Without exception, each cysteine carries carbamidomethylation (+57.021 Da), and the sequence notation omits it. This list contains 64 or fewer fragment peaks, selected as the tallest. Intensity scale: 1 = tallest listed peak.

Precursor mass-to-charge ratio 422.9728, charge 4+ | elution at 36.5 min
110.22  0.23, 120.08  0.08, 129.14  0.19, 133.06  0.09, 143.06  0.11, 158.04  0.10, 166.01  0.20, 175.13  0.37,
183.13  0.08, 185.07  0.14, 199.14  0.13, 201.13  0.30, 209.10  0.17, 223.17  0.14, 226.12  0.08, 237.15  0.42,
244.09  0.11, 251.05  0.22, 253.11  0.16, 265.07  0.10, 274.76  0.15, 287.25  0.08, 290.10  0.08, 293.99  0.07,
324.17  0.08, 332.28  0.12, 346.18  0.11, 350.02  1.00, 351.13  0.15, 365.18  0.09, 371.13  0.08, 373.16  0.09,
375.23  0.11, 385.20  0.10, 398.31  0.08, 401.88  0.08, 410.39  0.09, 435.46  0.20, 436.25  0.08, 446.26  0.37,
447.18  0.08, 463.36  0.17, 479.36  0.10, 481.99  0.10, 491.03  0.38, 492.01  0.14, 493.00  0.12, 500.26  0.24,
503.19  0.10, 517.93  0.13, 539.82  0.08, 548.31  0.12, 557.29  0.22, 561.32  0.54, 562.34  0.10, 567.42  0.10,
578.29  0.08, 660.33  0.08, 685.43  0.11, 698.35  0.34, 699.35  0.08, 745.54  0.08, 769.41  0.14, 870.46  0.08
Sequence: IVHLIDQTAHDAAER (prob. 99%)
Mods: none; Bonds covered: 9 of 14; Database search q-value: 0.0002; Residues whose order the peaks leave open: I1-L4, D6-Q7, A13-E14
Marked peaks: {"110.22": "H immonium", "175.13": "y1", "287.25": "y2-NH3", "332.28": "b3-H2O", "375.23": "y3", "385.20": "y7^2+", "410.39": "b7^2+", "446.26": "y4", "447.18": "y4 13C", "463.36": "b4", "557.29": "y10^2+", "561.32": "y5", "562.34": "y5 13C", "698.35": "y6", "699.35": "y6 13C", "769.41": "y7", "870.46": "y8"}

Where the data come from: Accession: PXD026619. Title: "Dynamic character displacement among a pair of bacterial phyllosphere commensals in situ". Species in the dataset: Rhizobium sp. Leaf68 and Sphingomonas sp. Leaf257. enzyme=trypsin. Instrument: Orbitrap Fusion, HCD. MS2 resolution: low (0.5 m/z tolerance).